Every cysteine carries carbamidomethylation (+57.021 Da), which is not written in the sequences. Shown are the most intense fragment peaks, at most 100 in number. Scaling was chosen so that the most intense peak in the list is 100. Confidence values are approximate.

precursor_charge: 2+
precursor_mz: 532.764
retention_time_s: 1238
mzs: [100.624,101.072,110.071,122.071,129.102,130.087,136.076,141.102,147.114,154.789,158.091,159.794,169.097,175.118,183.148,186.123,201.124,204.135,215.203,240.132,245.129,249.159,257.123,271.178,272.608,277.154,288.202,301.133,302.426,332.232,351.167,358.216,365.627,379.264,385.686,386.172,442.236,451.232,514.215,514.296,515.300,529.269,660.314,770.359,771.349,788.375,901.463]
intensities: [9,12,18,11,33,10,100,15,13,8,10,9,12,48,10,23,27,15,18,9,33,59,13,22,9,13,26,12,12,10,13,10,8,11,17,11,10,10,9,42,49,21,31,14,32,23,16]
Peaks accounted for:
* 147.114 = y(1) +K
* 204.135 = y(2) +G
* 442.236 = y(4) +TH
* 529.269 = y(5) +S
* 660.314 = y(6) +M
* 788.375 = y(7) +Q
* 901.463 = y(8) +L
* 451.232 = y(8)++
* 277.154 = b(2) +YL
* 129.102 = y(1)-H2O
* 130.087 = y(1)-NH3
* 186.123 = y(2)-H2O
* 770.359 = y(7)-H2O
* 771.349 = y(7)-NH3
* 385.686 = y(7)-H2O++
* 386.172 = y(7)-NH3++
* 249.159 = a(2)
* 101.072 = imm Q
* 110.071 = imm H
* 136.076 = imm Y
Peptide matches:
1. YLQMSTHGK [99%]
Modified residues: none | Formula: C46H73N13O14S | Theoretical neutral mass: 1063.5121 Da | Share of listed intensity explained: 51% | Species: Homo sapiens

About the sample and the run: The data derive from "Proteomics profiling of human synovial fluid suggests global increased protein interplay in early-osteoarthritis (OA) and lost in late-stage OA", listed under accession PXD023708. Sample species: Homo sapiens. Sample details: material: synovial fluid; clinical group: knee osteoarthritis. enzyme=trypsin. The measurements used Q Exactive HF-X as the mass spectrometer and HCD for fragmentation.